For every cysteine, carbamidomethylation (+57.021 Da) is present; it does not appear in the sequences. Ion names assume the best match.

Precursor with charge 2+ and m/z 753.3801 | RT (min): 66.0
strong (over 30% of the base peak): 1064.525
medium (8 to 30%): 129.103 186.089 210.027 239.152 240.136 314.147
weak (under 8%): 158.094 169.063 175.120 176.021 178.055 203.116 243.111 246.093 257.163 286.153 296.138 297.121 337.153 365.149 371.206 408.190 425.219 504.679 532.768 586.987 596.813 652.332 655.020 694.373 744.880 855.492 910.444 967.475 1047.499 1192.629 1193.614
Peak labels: 175.120 (y1), 694.373 (y5), 910.444 (y7), 967.475 (y8), 1064.525 (y9), 532.768 (y9++), 1192.629 (y10), 596.813 (y10++), 186.089 (b2), 314.147 (b3), 1047.499 (y9-NH3), 652.332 (y11-NH3++), 169.063 (b2-NH3), 296.138 (b3-H2O), 297.121 (b3-NH3), 425.219 (b4-NH3), 158.094 (a2), 286.153 (a3), 744.880 (precursor-NH3++), 243.111 (internal NQ), 257.163 (internal QK), 371.206 (internal NQK)
Sequence: ANQKPGTDFVCIR - firm
Molecular formula: C64H104N20O20S
Precursor error: -0.0 ppm
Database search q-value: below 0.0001
Neutral mass: 1504.746 Da
Residues whose order the peaks leave open: A1-N2, T7-D8, F9-I12

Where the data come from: The proteins had been digested by trypsin. Run on Q Exactive.